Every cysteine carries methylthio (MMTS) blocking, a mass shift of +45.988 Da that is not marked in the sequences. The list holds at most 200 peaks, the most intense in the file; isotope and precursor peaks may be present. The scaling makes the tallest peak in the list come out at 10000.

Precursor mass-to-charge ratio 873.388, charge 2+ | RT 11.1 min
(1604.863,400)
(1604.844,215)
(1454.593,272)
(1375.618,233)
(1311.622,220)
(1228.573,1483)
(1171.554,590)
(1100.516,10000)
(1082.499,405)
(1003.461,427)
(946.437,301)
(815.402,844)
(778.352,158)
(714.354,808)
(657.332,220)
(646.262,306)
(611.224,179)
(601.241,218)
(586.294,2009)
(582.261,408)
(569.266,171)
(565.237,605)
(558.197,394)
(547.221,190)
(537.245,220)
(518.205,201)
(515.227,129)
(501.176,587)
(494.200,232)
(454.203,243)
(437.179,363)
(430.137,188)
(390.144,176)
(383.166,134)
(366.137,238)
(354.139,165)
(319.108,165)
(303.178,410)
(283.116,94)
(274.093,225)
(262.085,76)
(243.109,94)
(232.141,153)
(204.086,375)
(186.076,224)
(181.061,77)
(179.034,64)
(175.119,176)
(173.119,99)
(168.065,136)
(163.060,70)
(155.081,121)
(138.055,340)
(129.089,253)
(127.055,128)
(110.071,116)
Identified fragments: no ion series assigned
Peptide call: unassigned
Measured neutral mass: 1744.761 Da

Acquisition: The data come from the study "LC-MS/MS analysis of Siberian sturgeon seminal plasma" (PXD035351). The sample is from Acipenser baerii. Recorded for this sample: material: seminal plasma; treatment: LH-RH injection. Enzymatic digestion was performed using trypsin. The instrument was Orbitrap Exploris 480.